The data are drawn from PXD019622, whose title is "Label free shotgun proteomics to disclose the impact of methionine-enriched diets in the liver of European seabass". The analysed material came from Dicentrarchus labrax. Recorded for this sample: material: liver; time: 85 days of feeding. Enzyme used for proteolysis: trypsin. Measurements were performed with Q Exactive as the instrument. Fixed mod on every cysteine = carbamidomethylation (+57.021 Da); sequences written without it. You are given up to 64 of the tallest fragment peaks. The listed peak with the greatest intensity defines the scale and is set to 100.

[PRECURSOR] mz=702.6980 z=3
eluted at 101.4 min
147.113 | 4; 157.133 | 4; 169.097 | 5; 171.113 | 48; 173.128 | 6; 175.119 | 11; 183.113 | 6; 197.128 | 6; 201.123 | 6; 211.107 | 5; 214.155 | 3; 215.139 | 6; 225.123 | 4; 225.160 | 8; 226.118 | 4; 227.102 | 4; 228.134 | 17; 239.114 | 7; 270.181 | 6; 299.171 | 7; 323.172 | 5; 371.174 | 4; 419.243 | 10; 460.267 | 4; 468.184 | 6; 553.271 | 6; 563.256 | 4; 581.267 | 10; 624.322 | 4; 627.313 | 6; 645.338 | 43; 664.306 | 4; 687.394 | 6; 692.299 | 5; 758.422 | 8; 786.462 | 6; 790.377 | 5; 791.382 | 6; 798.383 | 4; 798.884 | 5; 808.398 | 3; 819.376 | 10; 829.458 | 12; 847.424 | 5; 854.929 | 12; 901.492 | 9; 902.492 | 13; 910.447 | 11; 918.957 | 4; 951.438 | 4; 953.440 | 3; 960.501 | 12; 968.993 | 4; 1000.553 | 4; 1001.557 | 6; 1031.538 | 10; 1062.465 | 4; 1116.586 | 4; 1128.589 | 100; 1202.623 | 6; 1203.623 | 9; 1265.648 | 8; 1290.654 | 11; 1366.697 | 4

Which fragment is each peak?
[(175.119, "y1 +R"), (419.243, "y3 +LM"), (645.338, "y5 +PE"), (323.172, "y5(2+)"), (758.422, "y6 +I"), (829.458, "y7 +A"), (960.501, "y8 +M"), (1031.538, "y9 +A"), (1128.589, "y10 +P"), (1265.648, "y11 +H"), (1366.697, "y12 +T"), (798.383, "y14(2+) +ND"), (854.929, "y15(2+) +L"), (918.957, "y16(2+) +Q"), (171.113, "b2 +VA"), (270.181, "b3 +V"), (624.322, "y11-H2O(2+)"), (910.447, "y16-NH3(2+)"), (169.097, "int PA"), (227.102, "int PE"), (228.134, "int VQ"), (239.114, "int TH"), (299.171, "int AVQ"), (371.174, "int PAMA"), (468.184, "int NDTH"), (798.884, "y14(2+)+i")]

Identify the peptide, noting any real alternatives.
VAVQLNDTHPAMAIPELMR [almost certain]

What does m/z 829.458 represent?
The ion y7 accounts for m/z 829.458: the last 7 residues (AIPELMR), charge 1+.

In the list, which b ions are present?
b2 and b3.